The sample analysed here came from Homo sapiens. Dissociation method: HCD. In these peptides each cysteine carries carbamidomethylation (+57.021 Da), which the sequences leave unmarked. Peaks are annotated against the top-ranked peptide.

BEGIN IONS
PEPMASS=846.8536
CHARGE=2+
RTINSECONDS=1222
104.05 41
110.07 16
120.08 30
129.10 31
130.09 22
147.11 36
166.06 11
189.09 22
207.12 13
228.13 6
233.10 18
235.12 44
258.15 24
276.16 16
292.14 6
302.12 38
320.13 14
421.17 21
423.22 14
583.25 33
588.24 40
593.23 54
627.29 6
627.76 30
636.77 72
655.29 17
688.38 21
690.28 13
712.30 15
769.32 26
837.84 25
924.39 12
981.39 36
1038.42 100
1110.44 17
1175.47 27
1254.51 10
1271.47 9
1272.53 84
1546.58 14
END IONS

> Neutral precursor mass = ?
(m/z − 1.00728) × 2 = 1691.693 Da.

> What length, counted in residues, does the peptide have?
Residue count: 15.

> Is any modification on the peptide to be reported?
No modification to report.

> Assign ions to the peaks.
imm(M) at 104.05; imm(H) at 110.07; imm(F) at 120.08; y1-H2O at 129.10; y1-NH3 at 130.09; y1 at 147.11; b2 at 189.09; int. PH-CO at 207.12; int. TM at 233.10; int. PH at 235.12; y2-H2O at 258.15; y2 at 276.16; int. PHG at 292.14; b3-H2O at 302.12; b3 at 320.13; b4 at 421.17; y3 at 423.22; y4 at 583.25; y10^2 at 588.24; a6 at 627.29; y11-H2O^2 at 627.76; y11^2 at 636.77; b6 at 655.29; b7 at 712.30; y6 at 769.32; prec-H2O^2 at 837.84; b9 at 924.39; y8 at 981.39; y9 at 1038.42; b11 at 1110.44; y10 at 1175.47; y11-H2O at 1254.51; y11 at 1272.53; b14 at 1546.58

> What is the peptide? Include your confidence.
STMTPHGPDADCFEK (0.99)

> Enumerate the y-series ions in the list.
y1, y2, y3, y4, y6, y8, y9, y10 and y11.

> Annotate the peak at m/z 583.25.
The peak at m/z 583.25 is assigned to y4, which represents the last 4 residues (CFEK), charge 1+.

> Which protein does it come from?
Homogentisate 1,2-dioxygenase (HGD, Q93099), residues 366 to 380.